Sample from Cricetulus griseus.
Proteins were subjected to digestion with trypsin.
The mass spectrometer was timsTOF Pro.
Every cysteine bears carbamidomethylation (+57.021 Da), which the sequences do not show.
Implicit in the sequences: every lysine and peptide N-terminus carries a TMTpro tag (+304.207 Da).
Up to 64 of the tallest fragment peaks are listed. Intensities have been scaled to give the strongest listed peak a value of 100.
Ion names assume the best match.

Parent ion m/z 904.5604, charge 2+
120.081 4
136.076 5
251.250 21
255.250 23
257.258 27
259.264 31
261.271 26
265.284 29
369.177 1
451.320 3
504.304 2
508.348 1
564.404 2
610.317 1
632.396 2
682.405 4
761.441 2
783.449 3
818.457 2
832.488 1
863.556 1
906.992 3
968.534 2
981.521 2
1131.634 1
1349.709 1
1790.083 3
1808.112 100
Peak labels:
451.32	y1 +K
564.40	y2 +L
863.56	y5 +GEI
504.30	b2 +QA
832.49	b5 +LTN
1131.63	b8 +LGE
1808.11	prec
Call: QALTNLGEILK (very likely, 90%)
Elemental formula: C69[13C]14H144N16[15N]4O23
Theoretical neutral mass: 1807.1064 Da
Share of listed intensity explained: 37%
Bond coverage: 6 of 10
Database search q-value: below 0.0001
Order taken from the database: Q1-A2, L3-N5, G7-E8